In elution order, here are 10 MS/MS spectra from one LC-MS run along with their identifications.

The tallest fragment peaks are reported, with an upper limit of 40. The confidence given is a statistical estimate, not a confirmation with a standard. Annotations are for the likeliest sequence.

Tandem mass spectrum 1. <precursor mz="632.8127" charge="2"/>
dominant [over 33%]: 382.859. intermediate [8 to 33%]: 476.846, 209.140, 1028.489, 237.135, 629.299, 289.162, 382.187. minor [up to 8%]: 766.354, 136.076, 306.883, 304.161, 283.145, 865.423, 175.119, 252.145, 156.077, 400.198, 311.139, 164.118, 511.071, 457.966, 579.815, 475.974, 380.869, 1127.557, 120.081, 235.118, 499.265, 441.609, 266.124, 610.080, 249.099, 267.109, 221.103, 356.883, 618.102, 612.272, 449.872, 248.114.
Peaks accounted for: Y immonium at 136.076, y1 at 175.119, a2 at 209.140, b2 at 237.135, y3 at 289.162, b3-18 at 382.187, b3 at 400.198, b4 at 499.265, y6-17 at 612.272, y6 at 629.299, y7 at 766.354, y8 at 865.423, y9 at 1028.489, y10 at 1127.557
Peptide matches: {"HVYVHPQDGGR": "almost certain"}
Precursor error: -0.0 ppm
Source protein: Vesicle-fusing ATPase (PTSG_11682, F2TYA0)
Precursor neutral mass: 1263.611 Da

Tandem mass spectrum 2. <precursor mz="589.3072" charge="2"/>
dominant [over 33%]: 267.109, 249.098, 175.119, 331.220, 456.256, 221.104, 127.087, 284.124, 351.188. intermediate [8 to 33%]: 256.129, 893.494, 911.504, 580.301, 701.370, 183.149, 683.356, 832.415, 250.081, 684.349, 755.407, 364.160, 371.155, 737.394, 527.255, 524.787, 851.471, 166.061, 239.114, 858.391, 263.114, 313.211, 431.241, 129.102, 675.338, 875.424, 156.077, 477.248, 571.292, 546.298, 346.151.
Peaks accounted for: y1 at 175.119, a2 at 239.114, b2-18 at 249.098, internal PGT at 256.129, b2 at 267.109, y2-18 at 313.211, y2 at 331.220, b3-18 at 346.151, y6^2 at 351.188, b3 at 364.160, internal PGTD at 371.155, y8^2 at 456.256, b4 at 477.248, y9^2 at 524.787, internal PGTDR at 527.255, parent-18^2 at 580.301, y6-18 at 683.356, y6-17 at 684.349, y6 at 701.370, y8-18 at 893.494, y8 at 911.504
Peptide matches: {"EHPIPGTDRR": "almost certain"}
Precursor error: -0.1 ppm
Source protein: Aminopeptidase (PTSG_02947, F2U3T3)
Precursor neutral mass: 1176.600 Da

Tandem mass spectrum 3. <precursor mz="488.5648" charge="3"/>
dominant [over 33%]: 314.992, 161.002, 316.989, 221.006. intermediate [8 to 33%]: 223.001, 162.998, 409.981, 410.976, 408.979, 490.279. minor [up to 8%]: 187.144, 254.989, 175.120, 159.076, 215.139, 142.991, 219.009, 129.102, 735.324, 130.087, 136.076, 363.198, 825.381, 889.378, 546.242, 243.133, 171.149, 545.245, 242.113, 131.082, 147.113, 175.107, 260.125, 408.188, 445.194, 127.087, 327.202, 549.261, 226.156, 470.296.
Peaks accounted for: y1-18 at 129.102, y1-17 at 130.087, a2 at 131.082, y1 at 147.113, b2 at 159.076, b3-18 at 242.113, b3 at 260.125, y3 at 408.188, y8^2 at 445.194, y4 at 545.245, y10^2 at 546.242, y8-64 at 825.381, y8 at 889.378
Peptide matches: {"TGTITTSDAAHNM(+15.99)K": "highly likely"}
Precursor error: +0.2 ppm
Source protein: Elongation factor 2 (PTSG_10759, F2UQA6)
Precursor neutral mass: 1462.673 Da

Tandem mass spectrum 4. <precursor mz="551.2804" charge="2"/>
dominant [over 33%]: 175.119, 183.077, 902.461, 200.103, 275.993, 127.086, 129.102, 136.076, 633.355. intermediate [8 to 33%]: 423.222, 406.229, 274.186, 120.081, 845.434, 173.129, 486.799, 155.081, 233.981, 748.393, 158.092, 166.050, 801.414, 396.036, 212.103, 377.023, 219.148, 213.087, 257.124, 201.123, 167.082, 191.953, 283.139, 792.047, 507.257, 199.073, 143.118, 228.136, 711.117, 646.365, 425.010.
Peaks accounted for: y1-18 at 129.102, b2-17 at 183.077, b2 at 200.103, internal GGL at 228.136, b3 at 257.124, internal QGP at 283.139, y4 at 406.229, y9^2 at 423.222, y11-17^2 at 507.257, y7 at 633.355, y8 at 748.393, y9 at 845.434, y10 at 902.461
Peptide matches: {"AQGPDGGLTASK": "highly likely"}
Precursor error: +0.0 ppm
Source protein: Nicotinate phosphoribosyltransferase (PTSG_10034, F2UPB4)
Precursor neutral mass: 1100.546 Da

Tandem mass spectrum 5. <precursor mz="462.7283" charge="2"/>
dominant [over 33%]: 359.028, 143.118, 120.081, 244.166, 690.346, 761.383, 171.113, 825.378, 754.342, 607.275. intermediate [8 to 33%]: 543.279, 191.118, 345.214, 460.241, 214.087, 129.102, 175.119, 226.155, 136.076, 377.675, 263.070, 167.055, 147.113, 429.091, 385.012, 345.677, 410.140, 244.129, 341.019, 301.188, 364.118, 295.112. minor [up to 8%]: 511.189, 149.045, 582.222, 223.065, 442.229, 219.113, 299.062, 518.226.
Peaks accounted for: F immonium at 120.081, y1-18 at 129.102, a2 at 143.118, y1 at 147.113, b2 at 171.113, internal AF-28 at 191.118, internal AF at 219.113, y2-18 at 226.155, y2 at 244.166, internal M(+15.99)D at 263.070, internal FM(+15.99) at 295.112, y3 at 345.214, y6-64^2 at 345.677, internal M(+15.99)DT at 364.118, y6^2 at 377.675, internal FM(+15.99)D at 410.140, y4-18 at 442.229, y4 at 460.241, internal FM(+15.99)DT at 511.189, y5-64 at 543.279, y5 at 607.275, y6-64 at 690.346, y6 at 754.342, y7-64 at 761.383, y7 at 825.378
Peptide matches: {"VAFM(+15.99)DTPK": "almost certain"}
Precursor error: -0.2 ppm
Source protein: Aminopeptidase (PTSG_02947, F2U3T3)
Precursor neutral mass: 923.442 Da

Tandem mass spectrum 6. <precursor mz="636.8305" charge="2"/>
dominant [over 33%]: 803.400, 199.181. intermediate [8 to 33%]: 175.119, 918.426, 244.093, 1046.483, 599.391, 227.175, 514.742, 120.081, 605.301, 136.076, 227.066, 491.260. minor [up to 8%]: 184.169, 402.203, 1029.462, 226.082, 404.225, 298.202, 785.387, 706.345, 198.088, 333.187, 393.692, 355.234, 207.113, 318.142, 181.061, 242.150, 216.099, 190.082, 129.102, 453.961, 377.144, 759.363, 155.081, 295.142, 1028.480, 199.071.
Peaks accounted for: y1 at 175.119, internal TN-18 at 198.088, a2 at 199.181, internal TN at 216.099, b2 at 227.175, internal IQ at 242.150, internal QD at 244.093, y3 at 333.187, b3 at 355.234, y8-17^2 at 393.692, y8^2 at 402.203, y4 at 404.225, y5 at 491.260, y10-18^2 at 514.742, y6 at 605.301, y7 at 706.345, y8-18 at 785.387, y8 at 803.400, y9 at 918.426, y10-18 at 1028.480, y10-17 at 1029.462, y10 at 1046.483
Peptide matches: {"LIQDPTNSAGTR": "almost certain"}
Precursor error: -0.4 ppm
Source protein: AP-1 complex subunit gamma (PTSG_10511, F2UPV6)
Precursor neutral mass: 1271.646 Da

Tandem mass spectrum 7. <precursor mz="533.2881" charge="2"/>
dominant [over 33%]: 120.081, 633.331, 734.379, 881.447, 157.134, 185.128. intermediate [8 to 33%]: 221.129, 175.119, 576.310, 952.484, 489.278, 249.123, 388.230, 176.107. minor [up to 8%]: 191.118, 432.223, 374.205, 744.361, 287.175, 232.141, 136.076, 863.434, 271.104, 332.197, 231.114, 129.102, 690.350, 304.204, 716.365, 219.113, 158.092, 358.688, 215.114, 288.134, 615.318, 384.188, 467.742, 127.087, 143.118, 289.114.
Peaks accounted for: F immonium at 120.081, a2 at 157.134, y1-17 at 158.092, y1 at 175.119, b2 at 185.128, internal AF-28 at 191.118, y2-17 at 215.114, internal AF at 219.113, internal FT-28 at 221.129, internal FT-18 at 231.114, y2 at 232.141, internal FT at 249.123, a3 at 304.204, b3 at 332.197, y8-18^2 at 358.688, y4 at 388.230, y9-18^2 at 432.223, y10-18^2 at 467.742, y5 at 489.278, y6 at 576.310, y7-18 at 615.318, y7 at 633.331, y8-18 at 716.365, y8 at 734.379, y9-18 at 863.434, y9 at 881.447, y10 at 952.484
Peptide matches: {"LAFTGSTGVGR": "almost certain"}
Precursor error: +0.2 ppm
Source protein: Retinaldehyde dehydrogenase (PTSG_11163, F2USL7)
Precursor neutral mass: 1064.562 Da

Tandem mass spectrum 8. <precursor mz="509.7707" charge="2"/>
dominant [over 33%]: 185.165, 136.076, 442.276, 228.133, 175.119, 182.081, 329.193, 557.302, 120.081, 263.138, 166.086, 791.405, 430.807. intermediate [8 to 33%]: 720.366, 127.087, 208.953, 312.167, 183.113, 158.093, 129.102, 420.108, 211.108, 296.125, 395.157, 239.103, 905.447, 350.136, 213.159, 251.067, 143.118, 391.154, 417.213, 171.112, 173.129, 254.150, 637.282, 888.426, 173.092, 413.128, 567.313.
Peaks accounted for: Y immonium at 136.076, y1-17 at 158.093, y1 at 175.119, b2-17 at 211.108, b2 at 228.133, y3-17 at 312.167, y3 at 329.193, internal AYD at 350.136, y4 at 442.276, y5 at 557.302, y6 at 720.366, y7 at 791.405, y8-17 at 888.426, y8 at 905.447
Peptide matches: {"INAYDIPGR": "almost certain"}
Precursor error: +2.5 ppm
Source protein: PABC domain-containing protein (PTSG_12289, F2UA05)
Precursor neutral mass: 1017.527 Da

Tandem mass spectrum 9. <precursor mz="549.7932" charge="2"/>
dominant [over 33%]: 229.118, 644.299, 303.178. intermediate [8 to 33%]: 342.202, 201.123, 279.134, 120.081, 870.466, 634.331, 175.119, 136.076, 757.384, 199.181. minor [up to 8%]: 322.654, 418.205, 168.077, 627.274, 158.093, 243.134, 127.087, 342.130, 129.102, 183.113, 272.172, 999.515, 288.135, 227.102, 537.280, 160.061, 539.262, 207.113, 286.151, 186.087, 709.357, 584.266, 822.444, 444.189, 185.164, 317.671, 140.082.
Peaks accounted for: y1-17 at 158.093, y1 at 175.119, a2 at 201.123, internal PE at 227.102, b2 at 229.118, internal EL at 243.134, y2-17 at 286.151, y2 at 303.178, y5^2 at 322.654, internal PED at 342.130, b3 at 342.202, y3 at 418.205, y5-17 at 627.274, y5 at 644.299, y6 at 757.384, y7 at 870.466, y8 at 999.515
Peptide matches: {"VELIPEDQR": "almost certain"}
Precursor error: +0.1 ppm
Source protein: ubiquitinyl hydrolase 1 (PTSG_03791, F2U5E4)
Precursor neutral mass: 1097.572 Da

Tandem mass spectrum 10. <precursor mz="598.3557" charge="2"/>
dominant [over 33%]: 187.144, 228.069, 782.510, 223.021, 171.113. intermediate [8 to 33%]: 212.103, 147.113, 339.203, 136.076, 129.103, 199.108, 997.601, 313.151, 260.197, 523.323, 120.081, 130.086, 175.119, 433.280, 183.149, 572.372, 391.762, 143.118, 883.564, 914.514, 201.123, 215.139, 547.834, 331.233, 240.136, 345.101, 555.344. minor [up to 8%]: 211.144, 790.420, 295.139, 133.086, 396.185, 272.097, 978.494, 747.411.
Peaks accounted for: y1-18 at 129.103, y1-17 at 130.086, y1 at 147.113, a2 at 171.113, internal PI-28 at 183.149, b2 at 199.108, internal PI at 211.144, internal PN at 212.103, y2 at 260.197, b3-18 at 295.139, b3 at 313.151, y3 at 331.233, internal PIQ at 339.203, y7^2 at 391.762, b4-18 at 396.185, y8-18^2 at 433.280, internal PIQLA at 523.323, y10^2 at 547.834, y5-17 at 555.344, y5 at 572.372, y7 at 782.510, y8 at 883.564, y9 at 997.601
Peptide matches: {"TPNTPIQLALK": "almost certain"}
Precursor error: -0.3 ppm
Source protein: Eukaryotic translation initiation factor 5B (PTSG_02481, F2U2B6)
Precursor neutral mass: 1194.697 Da

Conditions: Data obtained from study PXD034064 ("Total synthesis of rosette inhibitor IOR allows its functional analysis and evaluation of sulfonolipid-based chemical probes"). The study examines the function and protein binding partners of the bacterial sulfonolipid IOR-1A, an inhibitor of rosette formation in the choanoflagellate Salpingoeca rosetta. Synthetic photoaffinity IOR probes were applied to live cells or lysates of S. rosetta and of the bacteria Algoriphagus machipongonensis and Echinicola pacifica. After UV crosslinking, probe-bound proteins were enriched and identified by chemical proteomics. Proteolysis: trypsin.